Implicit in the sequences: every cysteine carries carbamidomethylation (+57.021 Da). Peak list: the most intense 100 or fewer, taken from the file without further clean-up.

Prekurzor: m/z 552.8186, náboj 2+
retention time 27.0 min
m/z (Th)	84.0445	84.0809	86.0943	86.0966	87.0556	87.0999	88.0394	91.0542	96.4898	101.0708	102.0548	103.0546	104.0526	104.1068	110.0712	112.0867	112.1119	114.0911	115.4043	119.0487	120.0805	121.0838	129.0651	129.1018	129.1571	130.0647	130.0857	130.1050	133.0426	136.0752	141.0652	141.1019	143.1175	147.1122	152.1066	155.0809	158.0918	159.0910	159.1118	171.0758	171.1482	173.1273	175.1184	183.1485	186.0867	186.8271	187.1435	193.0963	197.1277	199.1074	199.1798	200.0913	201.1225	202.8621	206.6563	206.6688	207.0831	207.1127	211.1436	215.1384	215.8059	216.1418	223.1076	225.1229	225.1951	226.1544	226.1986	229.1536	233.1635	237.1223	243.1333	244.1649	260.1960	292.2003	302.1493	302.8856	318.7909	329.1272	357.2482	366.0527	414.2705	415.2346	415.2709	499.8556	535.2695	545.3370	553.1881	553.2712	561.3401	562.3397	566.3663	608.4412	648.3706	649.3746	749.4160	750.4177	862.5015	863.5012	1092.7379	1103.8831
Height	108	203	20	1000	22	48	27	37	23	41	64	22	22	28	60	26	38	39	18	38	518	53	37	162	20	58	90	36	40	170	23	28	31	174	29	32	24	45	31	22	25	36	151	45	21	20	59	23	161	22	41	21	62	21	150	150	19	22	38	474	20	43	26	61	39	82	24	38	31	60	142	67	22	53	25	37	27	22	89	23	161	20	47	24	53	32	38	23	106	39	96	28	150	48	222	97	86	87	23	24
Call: ELLTSFGPLK
Estimated confidence: 99%
Theoretical neutral mass: 1103.6227 Da | Error: -0.0 ppm | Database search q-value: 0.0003 | Organism: Mus musculus | Precursor neutral mass: 1103.623 Da | Residues the ladder does not order: E1-L2
Assigned peaks: 147.1122 -> y1; 260.1960 -> y2; 357.2482 -> y3; 414.2705 -> y4; 561.3401 -> y5; 648.3706 -> y6; 749.4160 -> y7; 862.5015 -> y8; 243.1333 -> b2; 129.1018 -> y1-H2O; 130.0857 -> y1-NH3; 225.1229 -> b2-H2O; 102.0548 -> a1; 215.1384 -> a2; 155.0809 -> internal GP; 183.1485 -> internal PL-CO; 211.1436 -> internal PL; 302.1493 -> internal FGP; 415.2346 -> internal FGPL; 84.0445 -> Imm-E-H2O; 84.0809 -> Imm-K-NH3; 86.0966 -> Imm-L/I; 120.0805 -> Imm-F; 87.0999 -> Imm-L/I M+1; 121.0838 -> Imm-F M+1; 216.1418 -> a2 M+1; 415.2709 -> y4 M+1; 562.3397 -> y5 M+1; 649.3746 -> y6 M+1; 750.4177 -> y7 M+1; 863.5012 -> y8 M+1

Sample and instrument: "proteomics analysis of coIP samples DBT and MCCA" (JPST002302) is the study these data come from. The sample material stems from Mus musculus. Recorded for this sample: genotype: wild type; treatment: IgG control pull-down. Protein cleavage by trypsin. Instrument used: Q Exactive. Fragmentation used: HCD.